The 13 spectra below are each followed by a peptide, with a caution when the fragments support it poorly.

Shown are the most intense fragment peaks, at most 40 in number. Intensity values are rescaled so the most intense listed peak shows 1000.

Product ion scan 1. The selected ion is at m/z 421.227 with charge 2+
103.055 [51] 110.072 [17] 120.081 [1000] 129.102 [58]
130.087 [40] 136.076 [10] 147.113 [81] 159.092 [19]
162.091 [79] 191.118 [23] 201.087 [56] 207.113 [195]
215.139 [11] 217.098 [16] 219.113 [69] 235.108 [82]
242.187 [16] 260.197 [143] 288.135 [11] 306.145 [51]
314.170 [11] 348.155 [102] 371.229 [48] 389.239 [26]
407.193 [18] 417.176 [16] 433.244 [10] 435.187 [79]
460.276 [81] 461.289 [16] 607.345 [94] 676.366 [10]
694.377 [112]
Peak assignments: 120.081 imm(F), 129.102 y1-H2O, 130.087 y1-NH3, 147.113 y1, 191.118 int. FA-CO, 201.087 int. AE, 207.113 a2, 217.098 b2-H2O, 219.113 int. FA, 235.108 b2, 242.187 y2-H2O, 260.197 y2, 288.135 int. SFA-H2O, 306.145 int. SFA, 314.170 int. AEI, 348.155 int. FAE, 371.229 y3-H2O, 389.239 y3, 435.187 int. SFAE, 460.276 y4, 607.345 y5, 676.366 y6-H2O, 694.377 y6
Proposed peptides:
1. FSFAEIK: fairly confident
2. FSFAELK: doubtful
Elemental formula: C41H60N8O11
Bond coverage: 6 of 6

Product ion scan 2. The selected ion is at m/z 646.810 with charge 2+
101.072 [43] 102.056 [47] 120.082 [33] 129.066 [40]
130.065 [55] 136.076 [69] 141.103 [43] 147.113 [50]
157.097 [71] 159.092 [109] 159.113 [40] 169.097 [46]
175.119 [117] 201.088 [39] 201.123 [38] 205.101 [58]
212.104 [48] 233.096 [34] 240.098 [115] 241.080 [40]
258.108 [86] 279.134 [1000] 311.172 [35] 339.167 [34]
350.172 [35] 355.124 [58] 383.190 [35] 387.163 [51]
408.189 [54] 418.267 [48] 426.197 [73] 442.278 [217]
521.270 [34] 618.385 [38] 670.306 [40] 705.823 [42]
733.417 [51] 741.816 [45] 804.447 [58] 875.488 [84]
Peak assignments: 101.072 imm(Q), 102.056 a1, 136.076 imm(Y), 141.103 int. AP-CO, 159.092 imm(W), 169.097 int. AP, 201.088 int. AE, 201.123 int. SL, 240.098 b2-H2O, 241.080 b2-NH3, 258.108 b2, 279.134 y2, 339.167 b3-H2O, 350.172 y3, 426.197 b4-H2O
Proposed peptides:
1. EQVSLAEWAPY: tentative

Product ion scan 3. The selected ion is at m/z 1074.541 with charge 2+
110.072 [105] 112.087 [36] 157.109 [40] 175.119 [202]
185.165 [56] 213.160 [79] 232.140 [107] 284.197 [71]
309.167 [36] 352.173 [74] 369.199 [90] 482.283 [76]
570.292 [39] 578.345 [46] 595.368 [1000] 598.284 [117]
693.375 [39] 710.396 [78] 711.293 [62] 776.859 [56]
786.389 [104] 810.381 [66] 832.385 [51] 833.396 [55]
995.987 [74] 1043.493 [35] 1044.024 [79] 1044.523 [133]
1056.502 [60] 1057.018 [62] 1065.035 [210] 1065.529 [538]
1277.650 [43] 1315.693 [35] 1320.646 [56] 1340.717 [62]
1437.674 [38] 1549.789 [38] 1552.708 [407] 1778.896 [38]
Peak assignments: 110.072 imm(H), 112.087 imm(R-NH3), 157.109 y1-H2O, 175.119 y1, 185.165 a2, 213.160 b2, 232.140 y2, 284.197 b3, 352.173 y3-NH3, 369.199 y3, 482.283 y4, 578.345 y5-NH3, 595.368 y5, 693.375 y6-NH3, 710.396 y6, 1065.035 parent-NH3++, 1065.529 parent-NH3++ M+1
Proposed peptides:
1. VLAYEFATM[+15.9949]GSLHDILHGR via the M+2 peak: fairly confident
Elemental formula: C96H148N26O28S
Bond coverage: 8 of 18

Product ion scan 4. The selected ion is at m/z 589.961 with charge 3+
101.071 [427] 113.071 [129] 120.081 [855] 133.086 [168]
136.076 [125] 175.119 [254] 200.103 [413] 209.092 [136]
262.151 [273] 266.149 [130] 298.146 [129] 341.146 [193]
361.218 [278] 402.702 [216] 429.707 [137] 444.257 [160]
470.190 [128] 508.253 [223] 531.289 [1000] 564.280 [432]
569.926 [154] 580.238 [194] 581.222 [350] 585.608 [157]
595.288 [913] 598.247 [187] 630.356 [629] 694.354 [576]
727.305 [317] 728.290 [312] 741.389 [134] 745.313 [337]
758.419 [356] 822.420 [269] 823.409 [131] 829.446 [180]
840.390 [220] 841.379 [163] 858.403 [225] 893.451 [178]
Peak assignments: 101.071 a1, 120.081 imm(F), 175.119 y1, 209.092 b2-NH3, 262.151 y2, 341.146 b3, 361.218 y3, 470.190 int. PDQE, 580.238 b5-H2O, 581.222 b5-NH3, 598.247 b5, 727.305 b6-H2O, 728.290 b6-NH3, 745.313 b6, 840.390 b7-H2O, 841.379 b7-NH3, 858.403 b7
Proposed peptides:
1. QPDQEFLSQISMVSR via the M+3 peak: confident
Elemental formula: C75H121N21O26S
Bond coverage: 7 of 14

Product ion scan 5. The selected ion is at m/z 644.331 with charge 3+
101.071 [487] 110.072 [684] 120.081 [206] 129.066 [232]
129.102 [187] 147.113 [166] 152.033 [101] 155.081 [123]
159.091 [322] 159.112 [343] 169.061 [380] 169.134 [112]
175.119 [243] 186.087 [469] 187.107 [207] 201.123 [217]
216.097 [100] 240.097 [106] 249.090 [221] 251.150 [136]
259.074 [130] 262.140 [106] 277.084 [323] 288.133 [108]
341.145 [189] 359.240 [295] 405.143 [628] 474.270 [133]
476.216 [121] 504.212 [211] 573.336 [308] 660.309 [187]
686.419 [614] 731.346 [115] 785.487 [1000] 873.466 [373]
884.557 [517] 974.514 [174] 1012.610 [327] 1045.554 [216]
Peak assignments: 101.071 imm(Q), 129.102 y1-H2O, 147.113 y1, 159.091 imm(W), 169.061 b2-NH3, 186.087 b2, 262.140 y2, 873.466 y7, 974.514 y8, 1045.554 y9
Proposed peptides:
1. GQQSVVTWATPK[+57.0215]LSEDK: doubtful
2. GQQSVVTWATPKLSE[+57.0215]DK: doubtful

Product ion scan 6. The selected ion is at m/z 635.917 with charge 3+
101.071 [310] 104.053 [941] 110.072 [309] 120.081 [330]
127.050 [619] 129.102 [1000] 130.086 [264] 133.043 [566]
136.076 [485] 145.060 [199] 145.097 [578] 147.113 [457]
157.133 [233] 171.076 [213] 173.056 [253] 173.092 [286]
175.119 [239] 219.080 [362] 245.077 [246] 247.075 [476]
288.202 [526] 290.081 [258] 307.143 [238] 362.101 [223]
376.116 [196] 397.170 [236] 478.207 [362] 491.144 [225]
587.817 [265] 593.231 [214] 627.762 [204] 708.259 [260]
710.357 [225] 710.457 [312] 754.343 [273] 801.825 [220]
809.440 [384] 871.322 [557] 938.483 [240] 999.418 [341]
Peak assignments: 104.053 imm(M), 129.102 y1-H2O, 130.086 y1-NH3, 133.043 imm(C(cam)), 136.076 imm(Y), 145.060 a2, 147.113 y1, 173.056 b2, 307.143 y2, 362.101 int. DMD, 376.116 int. MDE, 478.207 y4, 491.144 int. DMDE, 593.231 y5, 708.259 y6, 801.825 y13++, 871.322 y7, 999.418 y8
Proposed peptides:
1. GDMDMDEIKYDDGNC[+57.0215]K: confident
Elemental formula: C75H116N20O32S3
Bond coverage: 9 of 15

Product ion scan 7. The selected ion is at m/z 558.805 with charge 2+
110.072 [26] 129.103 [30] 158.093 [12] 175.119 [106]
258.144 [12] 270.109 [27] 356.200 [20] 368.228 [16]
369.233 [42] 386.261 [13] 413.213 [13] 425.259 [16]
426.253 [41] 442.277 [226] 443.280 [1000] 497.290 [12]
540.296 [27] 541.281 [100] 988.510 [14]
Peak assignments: 110.072 imm(H), 129.103 y1-H2O, 258.144 y2-H2O, 413.213 y3, 988.510 y8
Proposed peptides:
1. KGLEYLHEK: leaning

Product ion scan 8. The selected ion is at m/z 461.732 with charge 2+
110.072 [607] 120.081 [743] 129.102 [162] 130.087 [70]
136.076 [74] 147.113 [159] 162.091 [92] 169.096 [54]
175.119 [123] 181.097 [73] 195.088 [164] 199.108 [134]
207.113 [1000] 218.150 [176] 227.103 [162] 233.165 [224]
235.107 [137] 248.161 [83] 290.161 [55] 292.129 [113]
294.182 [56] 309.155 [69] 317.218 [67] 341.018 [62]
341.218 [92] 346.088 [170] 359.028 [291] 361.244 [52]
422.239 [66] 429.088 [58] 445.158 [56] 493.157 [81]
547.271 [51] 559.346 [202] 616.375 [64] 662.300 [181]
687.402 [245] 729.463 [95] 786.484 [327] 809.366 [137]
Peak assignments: 120.081 imm(F), 129.102 y1-H2O, 130.087 y1-NH3, 147.113 y1, 218.150 y2, 233.165 a2, 317.218 y3, 346.088 int. DDD, 445.158 int. DDDV, 493.157 int. FDDD, 547.271 y5, 662.300 y6, 809.366 y7
Proposed peptides:
1. LFDDDVAK: confident
Elemental formula: C41H63N9O15
Bond coverage: 6 of 7

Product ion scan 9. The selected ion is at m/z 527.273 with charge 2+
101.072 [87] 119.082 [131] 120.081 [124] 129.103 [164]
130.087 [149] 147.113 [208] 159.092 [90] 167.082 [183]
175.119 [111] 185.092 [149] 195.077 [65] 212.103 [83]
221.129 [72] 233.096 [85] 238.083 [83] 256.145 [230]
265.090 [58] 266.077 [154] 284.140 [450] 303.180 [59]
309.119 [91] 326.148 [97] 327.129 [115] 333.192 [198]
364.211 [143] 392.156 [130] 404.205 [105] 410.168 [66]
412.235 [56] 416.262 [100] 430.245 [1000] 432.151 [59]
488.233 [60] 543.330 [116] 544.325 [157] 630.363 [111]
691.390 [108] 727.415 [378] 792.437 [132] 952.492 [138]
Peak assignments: 101.072 imm(Q), 129.103 y1-H2O, 130.087 y1-NH3, 147.113 y1, 159.092 imm(W), 167.082 int. N[-17.0265]P-CO, 185.092 int. PS, 195.077 int. N[-17.0265]P, 212.103 b2-H2O, 256.145 int. PW-CO, 284.140 int. PW, 309.119 b3-H2O, 327.129 b3, 333.192 y2, 364.211 y6++, 404.205 y7-NH3++, 410.168 int. QN[-17.0265]PS, 412.235 y3-H2O, 430.245 y3, 543.330 y4, 630.363 y5, 727.415 y6, 952.492 y8
Proposed peptides:
1. TQN[-17.0265]PSLPWK: tentative
2. TQ[-17.0265]NPSLPWK: doubtful

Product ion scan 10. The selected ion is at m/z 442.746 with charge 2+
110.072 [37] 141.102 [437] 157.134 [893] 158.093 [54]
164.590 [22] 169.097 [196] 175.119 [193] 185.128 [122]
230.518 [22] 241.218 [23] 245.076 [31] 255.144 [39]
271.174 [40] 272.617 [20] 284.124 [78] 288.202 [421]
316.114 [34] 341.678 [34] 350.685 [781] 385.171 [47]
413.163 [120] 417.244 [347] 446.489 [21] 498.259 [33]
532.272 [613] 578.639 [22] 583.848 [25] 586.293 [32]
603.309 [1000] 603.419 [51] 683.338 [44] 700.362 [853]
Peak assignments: 141.102 int. PA-CO, 157.134 a2, 158.093 y1-NH3, 169.097 int. PA, 175.119 y1, 185.128 b2, 245.076 int. DE, 271.174 y2-NH3, 284.124 int. PAD, 288.202 y2, 316.114 int. ADE, 341.678 y6-H2O++, 350.685 y6++, 413.163 int. PADE, 417.244 y3, 532.272 y4, 603.309 y5, 683.338 y6-NH3, 700.362 y6
Proposed peptides:
1. AIPADELR: confident
Elemental formula: C38H65N11O13
Bond coverage: 6 of 7

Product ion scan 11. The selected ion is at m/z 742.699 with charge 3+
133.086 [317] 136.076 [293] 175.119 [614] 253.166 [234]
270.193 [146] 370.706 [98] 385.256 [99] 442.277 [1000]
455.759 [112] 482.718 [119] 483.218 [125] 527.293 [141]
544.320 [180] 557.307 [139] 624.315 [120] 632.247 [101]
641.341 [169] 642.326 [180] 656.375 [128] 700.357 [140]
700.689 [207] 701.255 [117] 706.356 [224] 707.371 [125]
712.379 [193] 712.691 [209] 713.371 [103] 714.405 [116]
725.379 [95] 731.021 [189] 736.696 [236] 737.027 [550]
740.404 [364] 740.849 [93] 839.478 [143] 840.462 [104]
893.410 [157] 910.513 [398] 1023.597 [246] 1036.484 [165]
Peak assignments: 136.076 imm(Y), 175.119 y1, 270.193 y2-H2O, 385.256 y3, 442.277 y4, 557.307 y5, 624.315 b11++, 656.375 y6, 736.696 parent-H2O+++, 737.027 parent-NH3+++
Proposed peptides:
1. LHH[+15.9949]ENVVALM[+15.9949]AYC[+57.0215]VDGPLR: doubtful
2. LH[+15.9949]HENVVALM[+15.9949]AYC[+57.0215]VDGPLR: doubtful

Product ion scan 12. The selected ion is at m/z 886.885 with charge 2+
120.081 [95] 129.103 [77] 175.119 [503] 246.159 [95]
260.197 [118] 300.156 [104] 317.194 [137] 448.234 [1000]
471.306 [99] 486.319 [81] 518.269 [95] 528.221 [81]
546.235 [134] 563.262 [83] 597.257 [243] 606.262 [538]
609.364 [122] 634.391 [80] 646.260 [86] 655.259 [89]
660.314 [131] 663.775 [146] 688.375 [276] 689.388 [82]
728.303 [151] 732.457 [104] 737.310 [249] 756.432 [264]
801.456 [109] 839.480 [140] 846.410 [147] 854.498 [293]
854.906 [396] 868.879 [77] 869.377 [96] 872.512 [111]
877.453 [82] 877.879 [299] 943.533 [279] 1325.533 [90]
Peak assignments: 120.081 imm(F), 175.119 y1, 246.159 y2, 300.156 b3, 317.194 y3, 448.234 y4, 546.235 y5-NH3, 563.262 y5, 655.259 y12-NH3++, 660.314 y6, 663.775 y12++, 728.303 y13-H2O++, 737.310 y13++, 877.879 parent-H2O++, 1325.533 b12
Proposed peptides:
1. IADFDLSNQAPDMAAR, carrying a calcium ion in place of two protons (+37.947 Da) at an undetermined site: fairly confident

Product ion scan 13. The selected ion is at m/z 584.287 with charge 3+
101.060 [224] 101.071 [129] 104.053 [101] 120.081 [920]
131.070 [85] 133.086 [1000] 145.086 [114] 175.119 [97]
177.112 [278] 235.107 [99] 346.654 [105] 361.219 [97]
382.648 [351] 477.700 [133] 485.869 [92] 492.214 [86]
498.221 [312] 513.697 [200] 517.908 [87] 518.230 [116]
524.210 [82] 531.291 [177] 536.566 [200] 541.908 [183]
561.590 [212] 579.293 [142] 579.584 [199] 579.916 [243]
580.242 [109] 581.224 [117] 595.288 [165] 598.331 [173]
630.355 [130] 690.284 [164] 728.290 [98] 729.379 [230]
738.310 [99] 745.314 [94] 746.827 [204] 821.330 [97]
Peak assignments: no ion series assigned
Proposed peptides: unknown

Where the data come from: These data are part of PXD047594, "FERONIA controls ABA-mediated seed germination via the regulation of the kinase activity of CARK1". Sample organism: Arabidopsis thaliana. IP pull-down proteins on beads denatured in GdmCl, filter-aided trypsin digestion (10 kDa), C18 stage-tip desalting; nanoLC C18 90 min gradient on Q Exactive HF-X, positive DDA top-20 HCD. Sample details: material: immunoprecipitated protein; extract: immunoprecipitation, tryptic digest. The protein sample was treated with trypsin for digestion. The technique used to fragment the peptides was HCD.